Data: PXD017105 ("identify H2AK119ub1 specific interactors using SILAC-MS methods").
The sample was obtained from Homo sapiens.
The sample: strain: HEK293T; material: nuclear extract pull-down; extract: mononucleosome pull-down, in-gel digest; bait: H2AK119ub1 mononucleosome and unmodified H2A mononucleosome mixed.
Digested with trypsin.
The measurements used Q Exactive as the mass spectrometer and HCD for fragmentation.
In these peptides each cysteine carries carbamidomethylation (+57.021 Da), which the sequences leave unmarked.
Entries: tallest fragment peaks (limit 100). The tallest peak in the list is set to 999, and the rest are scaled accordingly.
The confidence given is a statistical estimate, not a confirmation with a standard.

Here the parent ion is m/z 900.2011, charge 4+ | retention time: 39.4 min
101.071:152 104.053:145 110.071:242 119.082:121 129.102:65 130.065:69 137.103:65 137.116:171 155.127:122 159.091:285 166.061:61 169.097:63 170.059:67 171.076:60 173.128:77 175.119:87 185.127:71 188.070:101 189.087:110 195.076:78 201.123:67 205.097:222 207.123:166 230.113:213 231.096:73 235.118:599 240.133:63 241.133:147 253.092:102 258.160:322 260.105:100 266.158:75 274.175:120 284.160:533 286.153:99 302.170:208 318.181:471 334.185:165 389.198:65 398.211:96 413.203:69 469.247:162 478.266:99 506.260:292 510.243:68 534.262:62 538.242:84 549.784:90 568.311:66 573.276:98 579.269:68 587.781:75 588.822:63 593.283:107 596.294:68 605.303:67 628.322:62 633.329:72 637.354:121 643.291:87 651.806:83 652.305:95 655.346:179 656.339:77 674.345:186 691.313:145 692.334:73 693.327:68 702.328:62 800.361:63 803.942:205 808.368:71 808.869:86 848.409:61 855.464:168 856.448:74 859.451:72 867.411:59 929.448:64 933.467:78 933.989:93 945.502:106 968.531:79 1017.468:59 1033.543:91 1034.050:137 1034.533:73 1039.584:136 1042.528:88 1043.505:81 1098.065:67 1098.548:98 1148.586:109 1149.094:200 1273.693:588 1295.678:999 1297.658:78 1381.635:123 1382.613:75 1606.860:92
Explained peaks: 101.071 = Q immonium; 104.053 = M immonium; 110.071 = H immonium; 137.116 = y1-H2O; 155.127 = y1; 159.091 = W immonium; 258.160 = a2; 266.158 = y2-H2O; 286.153 = b2; 334.185 = PHV internal; 389.198 = DHK[+8.0142] internal; 398.211 = y3; 413.203 = b7-NH3²⁺; 469.247 = y4; 510.243 = a4; 538.242 = b4; 568.311 = y5; 579.269 = b10-NH3²⁺; 587.781 = b10²⁺; 588.822 = y11²⁺; 637.354 = y12²⁺; 643.291 = b11-NH3²⁺; 651.806 = b11²⁺; 652.305 = b11²⁺+i; 655.346 = y6; 656.339 = b5-H2O; 674.345 = b5; 693.327 = b12-H2O²⁺; 702.328 = b12²⁺; 803.942 = y15²⁺; 808.368 = b14-H2O²⁺; 808.869 = b14-NH3²⁺; 855.464 = y8; 859.451 = y16-NH3²⁺; 968.531 = y9; 1033.543 = y19²⁺; 1034.050 = y19²⁺+i; 1039.584 = y10; 1043.505 = b9; 1098.065 = y20²⁺; 1148.586 = y21²⁺; 1149.094 = y21²⁺+i; 1273.693 = y12; 1606.860 = y15
First choice: WVDHK[+8.0142]PASNMQTETVMQPHVPHAITVSVANEK[+8.0142] (prob. 99%)
Modifications: a heavy SILAC label on K5 and a heavy SILAC label on K32
Chemical formula: C144[13C]12H245N41[15N]4O48S2
Calculated mass: 3596.7839 Da
Bonds covered: 19 of 31
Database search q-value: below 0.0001
Source protein: Kinesin-like protein KIF23 (KIF23, Q02241)
Location: 819-850
Organism: Homo sapiens
Neutral mass: 3596.775 Da